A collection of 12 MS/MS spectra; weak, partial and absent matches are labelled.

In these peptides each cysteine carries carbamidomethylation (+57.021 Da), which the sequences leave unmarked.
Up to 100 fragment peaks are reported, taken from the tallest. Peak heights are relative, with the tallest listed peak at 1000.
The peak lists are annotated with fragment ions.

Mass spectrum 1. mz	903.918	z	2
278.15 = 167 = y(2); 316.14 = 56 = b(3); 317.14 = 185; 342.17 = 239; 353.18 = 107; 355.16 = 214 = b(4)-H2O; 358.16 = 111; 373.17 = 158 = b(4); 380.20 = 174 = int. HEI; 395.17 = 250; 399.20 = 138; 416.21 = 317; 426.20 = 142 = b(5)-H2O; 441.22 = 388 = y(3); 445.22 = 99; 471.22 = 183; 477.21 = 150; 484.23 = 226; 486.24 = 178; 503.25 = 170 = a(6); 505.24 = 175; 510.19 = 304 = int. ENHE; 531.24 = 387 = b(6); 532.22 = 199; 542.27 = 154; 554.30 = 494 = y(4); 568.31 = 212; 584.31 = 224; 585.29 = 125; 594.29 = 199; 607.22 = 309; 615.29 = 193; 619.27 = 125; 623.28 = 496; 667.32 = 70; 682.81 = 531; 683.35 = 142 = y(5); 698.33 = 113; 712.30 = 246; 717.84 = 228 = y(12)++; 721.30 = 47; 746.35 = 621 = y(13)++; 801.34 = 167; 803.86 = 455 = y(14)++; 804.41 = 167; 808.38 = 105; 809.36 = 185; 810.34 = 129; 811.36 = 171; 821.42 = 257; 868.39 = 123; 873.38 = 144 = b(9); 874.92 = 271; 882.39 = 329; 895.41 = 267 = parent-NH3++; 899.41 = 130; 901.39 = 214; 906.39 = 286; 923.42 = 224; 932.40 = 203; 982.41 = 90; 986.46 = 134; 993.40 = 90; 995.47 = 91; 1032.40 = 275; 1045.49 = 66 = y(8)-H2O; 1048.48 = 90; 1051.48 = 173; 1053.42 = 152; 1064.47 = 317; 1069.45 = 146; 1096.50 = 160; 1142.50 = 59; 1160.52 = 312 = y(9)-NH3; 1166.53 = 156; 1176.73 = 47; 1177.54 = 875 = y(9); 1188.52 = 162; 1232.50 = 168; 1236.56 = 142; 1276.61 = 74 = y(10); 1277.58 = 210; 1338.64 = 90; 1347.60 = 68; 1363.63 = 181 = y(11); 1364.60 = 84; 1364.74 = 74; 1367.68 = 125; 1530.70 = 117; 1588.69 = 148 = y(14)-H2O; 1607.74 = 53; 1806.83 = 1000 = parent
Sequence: SLDGASVNENHEIYMK [99%]

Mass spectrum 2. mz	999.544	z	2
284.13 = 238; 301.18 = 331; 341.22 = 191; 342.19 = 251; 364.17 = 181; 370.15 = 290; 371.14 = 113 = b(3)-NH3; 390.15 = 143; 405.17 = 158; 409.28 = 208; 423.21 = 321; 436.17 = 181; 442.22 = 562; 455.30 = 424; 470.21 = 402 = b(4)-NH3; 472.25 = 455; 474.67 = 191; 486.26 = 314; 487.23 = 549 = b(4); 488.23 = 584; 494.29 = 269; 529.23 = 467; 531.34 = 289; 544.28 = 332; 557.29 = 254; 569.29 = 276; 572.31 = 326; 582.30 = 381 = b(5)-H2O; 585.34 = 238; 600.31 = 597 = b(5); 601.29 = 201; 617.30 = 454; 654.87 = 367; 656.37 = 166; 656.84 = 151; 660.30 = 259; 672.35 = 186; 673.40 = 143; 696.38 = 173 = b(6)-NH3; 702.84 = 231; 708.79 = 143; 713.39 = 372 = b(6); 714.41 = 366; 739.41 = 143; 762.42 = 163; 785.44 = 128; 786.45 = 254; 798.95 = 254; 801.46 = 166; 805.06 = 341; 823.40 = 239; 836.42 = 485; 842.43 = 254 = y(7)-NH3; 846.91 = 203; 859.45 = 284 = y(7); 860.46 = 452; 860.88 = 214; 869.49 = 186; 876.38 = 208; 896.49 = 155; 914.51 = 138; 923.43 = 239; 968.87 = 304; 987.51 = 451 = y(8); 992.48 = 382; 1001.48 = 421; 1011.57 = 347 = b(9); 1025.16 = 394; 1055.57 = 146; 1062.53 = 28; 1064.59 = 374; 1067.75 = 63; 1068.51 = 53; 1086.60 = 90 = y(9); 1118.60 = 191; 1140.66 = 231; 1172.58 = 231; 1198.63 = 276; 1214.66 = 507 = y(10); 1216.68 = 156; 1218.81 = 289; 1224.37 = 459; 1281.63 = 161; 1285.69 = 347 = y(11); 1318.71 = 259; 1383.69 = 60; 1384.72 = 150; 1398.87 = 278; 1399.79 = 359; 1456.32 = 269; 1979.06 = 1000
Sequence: QMQVLLAQVQNSEQLLR [90%]

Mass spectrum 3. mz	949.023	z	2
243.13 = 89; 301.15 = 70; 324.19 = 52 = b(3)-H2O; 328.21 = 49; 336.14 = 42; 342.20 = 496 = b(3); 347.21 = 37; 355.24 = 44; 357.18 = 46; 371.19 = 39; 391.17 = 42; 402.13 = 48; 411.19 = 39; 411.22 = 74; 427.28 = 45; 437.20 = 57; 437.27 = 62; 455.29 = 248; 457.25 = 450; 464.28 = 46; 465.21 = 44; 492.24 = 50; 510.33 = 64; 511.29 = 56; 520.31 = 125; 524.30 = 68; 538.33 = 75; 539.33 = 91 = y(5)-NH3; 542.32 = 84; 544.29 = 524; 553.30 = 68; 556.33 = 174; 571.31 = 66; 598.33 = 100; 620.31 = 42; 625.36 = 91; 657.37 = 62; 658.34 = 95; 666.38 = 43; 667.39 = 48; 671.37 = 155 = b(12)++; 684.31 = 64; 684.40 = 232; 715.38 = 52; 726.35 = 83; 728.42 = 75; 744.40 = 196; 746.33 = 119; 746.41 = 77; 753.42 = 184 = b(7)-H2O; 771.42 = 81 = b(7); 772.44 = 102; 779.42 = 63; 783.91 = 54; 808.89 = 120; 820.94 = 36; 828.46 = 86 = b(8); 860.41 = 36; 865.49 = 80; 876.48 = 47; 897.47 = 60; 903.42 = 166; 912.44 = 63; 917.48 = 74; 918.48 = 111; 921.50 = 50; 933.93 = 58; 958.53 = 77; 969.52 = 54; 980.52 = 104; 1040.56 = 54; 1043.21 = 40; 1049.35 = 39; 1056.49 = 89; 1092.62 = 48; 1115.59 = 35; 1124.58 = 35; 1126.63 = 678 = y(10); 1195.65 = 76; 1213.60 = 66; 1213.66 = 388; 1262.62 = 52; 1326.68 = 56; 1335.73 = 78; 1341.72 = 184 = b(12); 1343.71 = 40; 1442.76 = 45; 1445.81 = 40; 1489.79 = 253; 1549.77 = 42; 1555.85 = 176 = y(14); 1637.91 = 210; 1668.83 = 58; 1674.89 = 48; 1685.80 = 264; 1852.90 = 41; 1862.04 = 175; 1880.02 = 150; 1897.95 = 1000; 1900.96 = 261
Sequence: LDINTLTGEERVPVVNK [70%]

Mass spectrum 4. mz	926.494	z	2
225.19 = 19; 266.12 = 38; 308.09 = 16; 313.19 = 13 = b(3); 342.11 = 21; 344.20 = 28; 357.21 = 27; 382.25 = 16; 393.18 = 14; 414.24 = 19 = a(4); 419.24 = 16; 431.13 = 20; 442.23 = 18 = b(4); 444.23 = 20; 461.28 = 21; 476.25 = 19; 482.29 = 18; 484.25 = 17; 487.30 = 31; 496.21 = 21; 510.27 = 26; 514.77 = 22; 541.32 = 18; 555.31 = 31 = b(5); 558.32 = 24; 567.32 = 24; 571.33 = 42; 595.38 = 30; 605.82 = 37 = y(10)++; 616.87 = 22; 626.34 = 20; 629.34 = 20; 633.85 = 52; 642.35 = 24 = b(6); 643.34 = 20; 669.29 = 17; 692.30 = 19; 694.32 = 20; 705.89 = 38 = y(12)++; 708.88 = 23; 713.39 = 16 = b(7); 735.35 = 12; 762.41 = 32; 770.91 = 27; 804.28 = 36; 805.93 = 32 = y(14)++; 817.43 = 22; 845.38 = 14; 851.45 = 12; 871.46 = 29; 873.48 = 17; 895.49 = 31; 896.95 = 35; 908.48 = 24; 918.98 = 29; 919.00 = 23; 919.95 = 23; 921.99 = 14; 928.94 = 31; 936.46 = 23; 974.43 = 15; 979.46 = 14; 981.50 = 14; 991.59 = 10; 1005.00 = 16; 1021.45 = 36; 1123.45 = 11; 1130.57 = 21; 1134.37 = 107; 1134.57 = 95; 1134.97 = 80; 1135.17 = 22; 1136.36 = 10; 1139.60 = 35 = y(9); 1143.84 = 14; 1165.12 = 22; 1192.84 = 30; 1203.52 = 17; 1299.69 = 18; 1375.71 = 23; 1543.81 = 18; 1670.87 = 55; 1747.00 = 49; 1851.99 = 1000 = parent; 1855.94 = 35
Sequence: IQAEISAHELTLEELR [90%]

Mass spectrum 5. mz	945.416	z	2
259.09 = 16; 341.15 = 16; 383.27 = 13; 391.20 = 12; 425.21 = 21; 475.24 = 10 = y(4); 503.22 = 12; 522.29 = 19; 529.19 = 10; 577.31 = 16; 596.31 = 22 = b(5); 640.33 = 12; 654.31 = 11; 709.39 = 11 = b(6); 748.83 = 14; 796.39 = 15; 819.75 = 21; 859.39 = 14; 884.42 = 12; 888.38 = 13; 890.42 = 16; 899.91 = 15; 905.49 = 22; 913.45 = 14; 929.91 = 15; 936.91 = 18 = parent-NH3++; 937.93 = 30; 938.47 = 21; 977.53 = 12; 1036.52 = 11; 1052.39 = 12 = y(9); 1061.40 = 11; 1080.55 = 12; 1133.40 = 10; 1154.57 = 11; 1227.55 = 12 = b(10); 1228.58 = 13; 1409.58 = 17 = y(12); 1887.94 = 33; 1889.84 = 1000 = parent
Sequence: LRPNDIENCDMGPCAK [90%]

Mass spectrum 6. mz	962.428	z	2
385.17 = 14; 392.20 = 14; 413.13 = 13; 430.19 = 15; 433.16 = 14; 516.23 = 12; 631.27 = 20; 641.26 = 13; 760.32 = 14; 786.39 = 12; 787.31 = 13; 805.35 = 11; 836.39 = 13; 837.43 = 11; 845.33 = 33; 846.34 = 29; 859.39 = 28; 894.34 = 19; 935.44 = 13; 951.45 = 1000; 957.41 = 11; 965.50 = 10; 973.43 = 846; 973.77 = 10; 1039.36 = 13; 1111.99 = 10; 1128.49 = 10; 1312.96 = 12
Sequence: none found

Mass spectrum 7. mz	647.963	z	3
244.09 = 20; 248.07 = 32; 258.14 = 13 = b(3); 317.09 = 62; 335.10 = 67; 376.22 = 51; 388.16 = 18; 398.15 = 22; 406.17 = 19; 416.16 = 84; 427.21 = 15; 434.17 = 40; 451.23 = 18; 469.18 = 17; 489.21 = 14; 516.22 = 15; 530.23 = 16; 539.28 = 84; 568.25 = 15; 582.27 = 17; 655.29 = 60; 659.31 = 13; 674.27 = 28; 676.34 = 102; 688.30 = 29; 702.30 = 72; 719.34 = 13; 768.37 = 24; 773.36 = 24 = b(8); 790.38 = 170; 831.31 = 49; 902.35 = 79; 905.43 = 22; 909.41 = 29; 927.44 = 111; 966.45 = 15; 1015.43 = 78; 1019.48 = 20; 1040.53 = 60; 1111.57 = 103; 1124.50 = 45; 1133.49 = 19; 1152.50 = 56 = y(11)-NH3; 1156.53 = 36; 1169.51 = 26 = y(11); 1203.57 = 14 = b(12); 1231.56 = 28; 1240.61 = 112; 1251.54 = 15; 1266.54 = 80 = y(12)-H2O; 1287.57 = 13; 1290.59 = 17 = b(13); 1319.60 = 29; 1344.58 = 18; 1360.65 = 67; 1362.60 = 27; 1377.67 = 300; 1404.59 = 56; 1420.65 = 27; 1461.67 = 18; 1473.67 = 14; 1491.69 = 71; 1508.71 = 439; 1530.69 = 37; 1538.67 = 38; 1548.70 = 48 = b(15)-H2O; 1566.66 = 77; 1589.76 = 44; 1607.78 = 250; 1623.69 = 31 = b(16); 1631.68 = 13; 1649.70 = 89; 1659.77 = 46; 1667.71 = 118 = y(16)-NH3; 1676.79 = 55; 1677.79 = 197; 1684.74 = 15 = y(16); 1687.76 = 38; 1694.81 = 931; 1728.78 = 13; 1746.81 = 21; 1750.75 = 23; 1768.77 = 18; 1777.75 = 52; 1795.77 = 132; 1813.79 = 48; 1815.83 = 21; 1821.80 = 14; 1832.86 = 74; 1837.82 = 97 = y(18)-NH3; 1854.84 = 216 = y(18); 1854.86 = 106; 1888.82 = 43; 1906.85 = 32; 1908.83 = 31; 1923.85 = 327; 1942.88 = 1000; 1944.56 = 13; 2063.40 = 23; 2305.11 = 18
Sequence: SLGDLTADDFAPSFEGGSR [40%]

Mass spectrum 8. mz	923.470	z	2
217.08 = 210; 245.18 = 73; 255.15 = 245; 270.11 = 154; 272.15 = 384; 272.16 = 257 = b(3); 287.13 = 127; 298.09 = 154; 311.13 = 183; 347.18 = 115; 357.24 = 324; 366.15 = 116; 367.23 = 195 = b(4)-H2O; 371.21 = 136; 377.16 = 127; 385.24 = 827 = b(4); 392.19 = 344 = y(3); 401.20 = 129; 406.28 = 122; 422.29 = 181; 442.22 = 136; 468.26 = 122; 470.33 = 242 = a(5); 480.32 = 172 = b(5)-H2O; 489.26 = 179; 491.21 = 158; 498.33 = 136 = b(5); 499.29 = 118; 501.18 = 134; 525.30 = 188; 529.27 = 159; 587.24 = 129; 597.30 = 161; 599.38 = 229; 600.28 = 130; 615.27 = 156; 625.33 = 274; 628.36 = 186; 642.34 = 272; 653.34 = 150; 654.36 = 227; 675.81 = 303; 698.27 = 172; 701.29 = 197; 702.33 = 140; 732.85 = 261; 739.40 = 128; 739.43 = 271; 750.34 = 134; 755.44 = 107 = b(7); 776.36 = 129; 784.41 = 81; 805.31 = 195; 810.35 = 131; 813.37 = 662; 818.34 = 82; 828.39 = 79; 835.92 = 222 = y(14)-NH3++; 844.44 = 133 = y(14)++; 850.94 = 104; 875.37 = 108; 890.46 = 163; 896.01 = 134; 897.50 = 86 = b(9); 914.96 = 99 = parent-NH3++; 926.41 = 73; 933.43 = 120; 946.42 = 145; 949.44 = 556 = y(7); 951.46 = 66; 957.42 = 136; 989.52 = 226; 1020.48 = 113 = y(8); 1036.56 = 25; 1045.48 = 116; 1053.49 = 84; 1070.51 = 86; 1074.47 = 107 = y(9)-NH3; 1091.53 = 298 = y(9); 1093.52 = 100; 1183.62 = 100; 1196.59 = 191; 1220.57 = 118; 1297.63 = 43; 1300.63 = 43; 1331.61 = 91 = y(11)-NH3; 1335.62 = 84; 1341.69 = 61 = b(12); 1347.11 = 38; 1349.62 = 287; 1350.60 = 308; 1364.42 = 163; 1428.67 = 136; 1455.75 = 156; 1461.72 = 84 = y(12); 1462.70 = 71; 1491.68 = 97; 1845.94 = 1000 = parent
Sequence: SALLLEQAAHCFINMK [98%]

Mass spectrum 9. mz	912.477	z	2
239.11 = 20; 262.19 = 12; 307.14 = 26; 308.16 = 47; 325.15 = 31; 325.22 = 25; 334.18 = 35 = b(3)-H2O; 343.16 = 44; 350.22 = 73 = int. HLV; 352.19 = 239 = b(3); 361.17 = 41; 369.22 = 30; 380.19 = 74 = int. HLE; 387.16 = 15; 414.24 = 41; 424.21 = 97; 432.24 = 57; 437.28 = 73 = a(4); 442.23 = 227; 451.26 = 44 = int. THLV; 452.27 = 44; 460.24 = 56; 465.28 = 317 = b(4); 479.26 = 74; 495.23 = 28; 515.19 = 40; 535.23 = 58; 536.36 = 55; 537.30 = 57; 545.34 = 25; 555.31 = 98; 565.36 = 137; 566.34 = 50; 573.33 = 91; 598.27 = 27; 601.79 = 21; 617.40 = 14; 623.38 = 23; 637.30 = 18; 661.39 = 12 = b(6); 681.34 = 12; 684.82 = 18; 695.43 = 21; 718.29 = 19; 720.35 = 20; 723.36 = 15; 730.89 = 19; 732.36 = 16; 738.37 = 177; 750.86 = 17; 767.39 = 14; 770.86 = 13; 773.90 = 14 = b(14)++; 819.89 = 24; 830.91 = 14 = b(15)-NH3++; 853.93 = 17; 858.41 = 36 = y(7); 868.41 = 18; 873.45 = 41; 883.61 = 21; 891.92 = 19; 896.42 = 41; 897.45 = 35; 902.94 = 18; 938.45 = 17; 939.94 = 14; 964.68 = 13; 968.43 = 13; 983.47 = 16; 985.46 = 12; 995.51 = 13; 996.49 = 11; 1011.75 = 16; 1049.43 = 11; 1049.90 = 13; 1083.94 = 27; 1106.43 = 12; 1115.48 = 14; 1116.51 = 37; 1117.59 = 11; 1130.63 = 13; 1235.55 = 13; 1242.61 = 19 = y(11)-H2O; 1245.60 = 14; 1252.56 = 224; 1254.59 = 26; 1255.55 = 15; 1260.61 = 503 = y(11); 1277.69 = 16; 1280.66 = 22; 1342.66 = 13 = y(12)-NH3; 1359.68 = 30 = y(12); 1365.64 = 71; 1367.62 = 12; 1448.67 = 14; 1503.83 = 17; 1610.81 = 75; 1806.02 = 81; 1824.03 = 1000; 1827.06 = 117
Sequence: ITHLVPGTFNHLESMK [90%]

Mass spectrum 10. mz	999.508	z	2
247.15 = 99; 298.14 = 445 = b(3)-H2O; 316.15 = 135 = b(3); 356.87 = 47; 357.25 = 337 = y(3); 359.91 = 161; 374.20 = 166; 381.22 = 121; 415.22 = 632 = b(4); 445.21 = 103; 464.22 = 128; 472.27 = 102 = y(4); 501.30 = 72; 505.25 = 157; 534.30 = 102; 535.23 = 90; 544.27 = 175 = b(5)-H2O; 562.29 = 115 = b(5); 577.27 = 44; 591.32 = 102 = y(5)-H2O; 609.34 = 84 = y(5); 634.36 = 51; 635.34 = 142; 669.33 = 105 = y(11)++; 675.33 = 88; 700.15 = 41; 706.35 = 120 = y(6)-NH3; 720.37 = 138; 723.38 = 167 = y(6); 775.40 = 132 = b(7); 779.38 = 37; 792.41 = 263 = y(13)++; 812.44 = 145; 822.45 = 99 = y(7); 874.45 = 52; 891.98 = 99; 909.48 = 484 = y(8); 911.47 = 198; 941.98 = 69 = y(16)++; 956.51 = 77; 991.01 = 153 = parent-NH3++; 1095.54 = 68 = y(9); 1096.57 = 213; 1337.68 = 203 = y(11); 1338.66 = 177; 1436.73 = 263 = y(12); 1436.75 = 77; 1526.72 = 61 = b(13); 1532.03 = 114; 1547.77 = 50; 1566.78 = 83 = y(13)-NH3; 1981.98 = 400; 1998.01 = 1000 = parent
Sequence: DTVVFVNQWSVNHDPLK [99%]

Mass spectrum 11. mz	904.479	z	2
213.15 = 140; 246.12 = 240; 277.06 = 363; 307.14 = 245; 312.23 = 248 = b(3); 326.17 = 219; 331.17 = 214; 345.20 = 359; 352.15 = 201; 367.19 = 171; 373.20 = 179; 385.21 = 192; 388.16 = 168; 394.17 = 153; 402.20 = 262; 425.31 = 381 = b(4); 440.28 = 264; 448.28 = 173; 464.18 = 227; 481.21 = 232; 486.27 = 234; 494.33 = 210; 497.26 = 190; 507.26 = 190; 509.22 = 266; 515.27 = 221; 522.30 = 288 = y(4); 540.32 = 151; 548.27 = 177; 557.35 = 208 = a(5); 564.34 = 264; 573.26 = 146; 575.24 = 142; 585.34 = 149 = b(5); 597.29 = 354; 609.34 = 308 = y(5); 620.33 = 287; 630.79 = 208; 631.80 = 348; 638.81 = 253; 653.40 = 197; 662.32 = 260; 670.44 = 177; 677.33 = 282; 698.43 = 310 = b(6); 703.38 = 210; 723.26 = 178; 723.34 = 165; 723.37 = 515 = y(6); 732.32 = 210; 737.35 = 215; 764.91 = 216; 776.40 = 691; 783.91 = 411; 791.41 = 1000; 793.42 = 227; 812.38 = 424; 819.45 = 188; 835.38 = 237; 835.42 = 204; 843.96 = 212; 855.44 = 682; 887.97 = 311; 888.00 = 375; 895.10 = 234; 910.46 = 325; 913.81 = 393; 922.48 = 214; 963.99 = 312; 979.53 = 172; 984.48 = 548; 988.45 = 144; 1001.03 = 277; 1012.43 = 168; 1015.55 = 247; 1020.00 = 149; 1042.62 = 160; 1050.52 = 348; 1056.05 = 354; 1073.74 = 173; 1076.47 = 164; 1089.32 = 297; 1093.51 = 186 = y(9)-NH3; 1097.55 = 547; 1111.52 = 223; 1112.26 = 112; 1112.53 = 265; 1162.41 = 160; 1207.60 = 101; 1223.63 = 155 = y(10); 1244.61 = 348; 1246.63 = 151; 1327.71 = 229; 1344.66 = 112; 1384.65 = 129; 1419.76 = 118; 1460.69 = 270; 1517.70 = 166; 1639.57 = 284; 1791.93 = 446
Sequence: VLVLCLQQMNSFLSR [90%]

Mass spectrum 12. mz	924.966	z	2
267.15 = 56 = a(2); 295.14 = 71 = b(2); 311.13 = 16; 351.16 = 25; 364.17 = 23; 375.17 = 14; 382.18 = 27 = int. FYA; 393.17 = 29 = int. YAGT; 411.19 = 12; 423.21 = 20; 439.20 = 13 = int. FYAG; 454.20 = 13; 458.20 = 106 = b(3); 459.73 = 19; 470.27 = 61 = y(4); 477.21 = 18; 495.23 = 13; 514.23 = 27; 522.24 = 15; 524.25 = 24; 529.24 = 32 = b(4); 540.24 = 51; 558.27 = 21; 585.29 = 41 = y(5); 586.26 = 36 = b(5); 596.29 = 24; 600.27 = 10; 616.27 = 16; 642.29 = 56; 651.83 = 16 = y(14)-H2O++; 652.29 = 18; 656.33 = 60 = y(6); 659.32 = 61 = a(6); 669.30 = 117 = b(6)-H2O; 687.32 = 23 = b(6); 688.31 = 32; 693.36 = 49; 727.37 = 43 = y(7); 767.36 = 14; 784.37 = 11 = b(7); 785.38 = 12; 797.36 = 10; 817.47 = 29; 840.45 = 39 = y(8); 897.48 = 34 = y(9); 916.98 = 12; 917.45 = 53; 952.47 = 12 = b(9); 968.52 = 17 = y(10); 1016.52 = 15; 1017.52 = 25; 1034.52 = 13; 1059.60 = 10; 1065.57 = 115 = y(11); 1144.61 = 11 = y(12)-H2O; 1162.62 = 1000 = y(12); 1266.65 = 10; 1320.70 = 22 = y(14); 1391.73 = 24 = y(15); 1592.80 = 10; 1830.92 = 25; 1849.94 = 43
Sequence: FFYAGTPPAGLAADSHVK [99%]

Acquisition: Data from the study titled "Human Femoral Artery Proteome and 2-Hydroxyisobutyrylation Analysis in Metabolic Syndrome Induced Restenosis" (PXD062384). Organism of origin: Homo sapiens. Cleavage enzyme: trypsin. Spectra from timsTOF Pro. Multiply charged fragments may be listed at their singly charged m/z, since the data were charge-deconvoluted.